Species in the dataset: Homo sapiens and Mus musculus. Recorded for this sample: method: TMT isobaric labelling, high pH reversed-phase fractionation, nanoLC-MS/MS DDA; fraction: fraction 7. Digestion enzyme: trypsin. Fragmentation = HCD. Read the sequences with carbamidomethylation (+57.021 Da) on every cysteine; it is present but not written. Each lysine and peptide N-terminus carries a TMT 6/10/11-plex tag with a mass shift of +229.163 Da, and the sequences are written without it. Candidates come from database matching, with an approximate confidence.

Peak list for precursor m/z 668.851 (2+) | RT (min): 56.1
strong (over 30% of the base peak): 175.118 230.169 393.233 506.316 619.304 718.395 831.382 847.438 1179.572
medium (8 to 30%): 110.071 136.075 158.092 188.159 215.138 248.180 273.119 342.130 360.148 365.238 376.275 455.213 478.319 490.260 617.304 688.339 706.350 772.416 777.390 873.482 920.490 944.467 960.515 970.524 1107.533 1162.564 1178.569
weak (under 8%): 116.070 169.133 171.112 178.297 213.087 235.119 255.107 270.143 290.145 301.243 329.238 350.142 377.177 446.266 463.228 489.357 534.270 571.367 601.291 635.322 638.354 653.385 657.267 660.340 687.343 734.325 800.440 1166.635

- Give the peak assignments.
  [(175.118, "y1"), (290.145, "y2"), (377.177, "y3"), (490.260, "y4"), (619.304, "y5"), (734.325, "y6"), (831.382, "y7"), (944.467, "y8"), (393.233, "b1"), (506.316, "b2"), (718.395, "b4"), (847.438, "b5"), (960.515, "b6"), (158.092, "y1-NH3"), (273.119, "y2-NH3"), (360.148, "y3-NH3"), (601.291, "y5-H2O"), (365.238, "a1"), (478.319, "a2"), (660.340, "prec-NH3++"), (213.087, "internal-PD"), (342.130, "internal-PDE"), (455.213, "internal-LPDE"), (657.267, "internal-PDELSD"), (136.075, "imm Y"), (230.169, "tag ion")]

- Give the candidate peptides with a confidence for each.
  1. YLPDELSDR 0.99